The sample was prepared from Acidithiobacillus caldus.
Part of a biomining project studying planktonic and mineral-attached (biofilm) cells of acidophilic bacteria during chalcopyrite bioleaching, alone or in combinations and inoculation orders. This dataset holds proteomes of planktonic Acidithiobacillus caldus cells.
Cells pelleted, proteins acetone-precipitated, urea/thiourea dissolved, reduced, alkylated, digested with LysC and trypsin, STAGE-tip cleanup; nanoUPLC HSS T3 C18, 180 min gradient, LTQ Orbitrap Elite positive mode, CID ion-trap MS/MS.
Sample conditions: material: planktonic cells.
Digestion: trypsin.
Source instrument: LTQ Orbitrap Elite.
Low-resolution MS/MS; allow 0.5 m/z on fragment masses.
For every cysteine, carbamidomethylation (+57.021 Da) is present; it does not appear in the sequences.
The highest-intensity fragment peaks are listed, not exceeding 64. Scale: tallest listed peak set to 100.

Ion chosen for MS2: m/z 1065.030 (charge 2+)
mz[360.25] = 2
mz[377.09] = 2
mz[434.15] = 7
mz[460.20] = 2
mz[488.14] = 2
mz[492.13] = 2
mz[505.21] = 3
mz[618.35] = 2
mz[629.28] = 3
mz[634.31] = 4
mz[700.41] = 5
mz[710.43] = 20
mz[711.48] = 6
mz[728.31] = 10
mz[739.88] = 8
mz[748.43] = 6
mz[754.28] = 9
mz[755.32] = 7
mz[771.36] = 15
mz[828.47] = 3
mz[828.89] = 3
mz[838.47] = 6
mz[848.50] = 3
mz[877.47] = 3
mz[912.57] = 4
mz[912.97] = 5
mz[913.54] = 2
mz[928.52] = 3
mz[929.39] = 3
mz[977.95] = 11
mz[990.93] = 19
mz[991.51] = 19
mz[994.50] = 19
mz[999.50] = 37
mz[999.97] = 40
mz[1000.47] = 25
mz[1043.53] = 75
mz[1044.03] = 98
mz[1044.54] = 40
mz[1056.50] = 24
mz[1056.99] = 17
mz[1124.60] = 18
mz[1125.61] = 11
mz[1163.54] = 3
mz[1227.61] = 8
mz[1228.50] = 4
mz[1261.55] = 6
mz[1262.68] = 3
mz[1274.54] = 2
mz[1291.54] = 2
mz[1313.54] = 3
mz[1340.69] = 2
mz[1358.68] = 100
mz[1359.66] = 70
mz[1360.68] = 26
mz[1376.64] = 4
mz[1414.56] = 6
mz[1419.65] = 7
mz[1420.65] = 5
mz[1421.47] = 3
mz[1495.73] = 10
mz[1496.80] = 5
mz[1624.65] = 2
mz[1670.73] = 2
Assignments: y3 = 360.25, b3 = 377.09, b4 = 434.15, b5 = 505.21, b6 = 634.31, y6 = 710.43, y6 13C = 711.48, y13-H2O^2+ or y13-NH3^2+ = 739.88, y13^2+ = 748.43, b7-NH3 = 754.28, b7 = 771.36, y7 = 838.47, y15^2+ = 848.50, y17^2+ = 912.57, b18^2+ = 999.97, prec-NH3^2+ = 1056.99, y10 = 1124.60, y10 13C = 1125.61, b11 = 1163.54, y11 = 1261.55, y11 13C = 1262.68, b12-NH3 = 1274.54, b12 = 1291.54, y12-H2O = 1340.69, y12 = 1358.68, y12 13C = 1359.66, b13 = 1419.65, b13 13C = 1420.65, y13 = 1495.73, y13 13C = 1496.80
Leading candidate: [Carbamyl]-VYAGAEHPHSAQQPRPLDI
Estimated confidence: 0.85
Competing matches: none of these [0.15]
PTMs: carbamylation on the N-terminus
Elemental formula: C93H141N29O29
Calculated mass: 2128.0450 Da
Explained intensity: 45%
Protein: Large ribosomal subunit protein uL13 (rplM, A0A1E7YR85)
Position in protein: 124-142
Protein's organism: Acidithiobacillus caldus